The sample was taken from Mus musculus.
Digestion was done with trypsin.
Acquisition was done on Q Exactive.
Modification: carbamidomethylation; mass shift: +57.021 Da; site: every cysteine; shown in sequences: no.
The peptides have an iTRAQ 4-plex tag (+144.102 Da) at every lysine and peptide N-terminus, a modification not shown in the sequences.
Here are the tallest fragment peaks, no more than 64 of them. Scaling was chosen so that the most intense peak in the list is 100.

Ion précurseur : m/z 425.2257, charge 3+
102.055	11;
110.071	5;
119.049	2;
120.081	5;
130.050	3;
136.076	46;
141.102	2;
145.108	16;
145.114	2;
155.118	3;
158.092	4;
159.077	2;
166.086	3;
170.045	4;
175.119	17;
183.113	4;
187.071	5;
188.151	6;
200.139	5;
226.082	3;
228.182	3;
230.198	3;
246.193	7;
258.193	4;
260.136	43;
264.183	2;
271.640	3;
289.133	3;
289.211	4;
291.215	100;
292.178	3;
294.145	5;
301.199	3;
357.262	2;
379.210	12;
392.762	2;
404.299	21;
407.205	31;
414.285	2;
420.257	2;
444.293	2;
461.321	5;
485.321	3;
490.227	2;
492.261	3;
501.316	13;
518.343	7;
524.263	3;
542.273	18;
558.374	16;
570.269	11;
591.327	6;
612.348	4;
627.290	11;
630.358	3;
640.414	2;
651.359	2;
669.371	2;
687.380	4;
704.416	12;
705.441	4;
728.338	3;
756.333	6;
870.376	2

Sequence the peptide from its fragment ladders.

For precursor m/z 425.2257 and charge 3+: neutral mass 1272.655 Da.

y fragments, read from the C-terminus, starting with one water and one proton (19.018):
y1 291.215: +272.197 = K(+144.10)
y2 404.299: +113.084 = L/I
y3 518.343: +114.044 = N
The gap from the last y ion to the whole peptide (MH+) is 755.32, which corresponds to a gap that this step does not resolve

Here is the b series, read from the N-terminus and starting from a proton (1.007):
b1 260.136: +259.129 = D with the terminal +144.10
b2 407.205: +147.069 = F
b3 570.269: +163.064 = Y
b4 627.290: +57.021 = G
b5 756.333: +129.043 = E
b6 870.376: +114.043 = N
Whole peptide (MH+, less water) minus the last b ion: 385.28 = a gap that fits K(+144.10) + L/I (order open)

The matched peptide reads DFYGENIK and has a calculated mass of 1272.659 Da. Note that the steps do not separate L from I.

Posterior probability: 0.99
Fragment assignments:
mz,ion
291.215,y1
404.299,y2
518.343,y3
260.136,b1
407.205,b2
570.269,b3
627.290,b4
756.333,b5
870.376,b6
501.316,y3-NH3
630.358,y4-NH3
687.380,y5-NH3
379.210,a2
542.273,a3
728.338,a5
159.077,int. GE-CO
187.071,int. GE
102.055,E immonium
120.081,F immonium
136.076,Y immonium
145.108,whole tag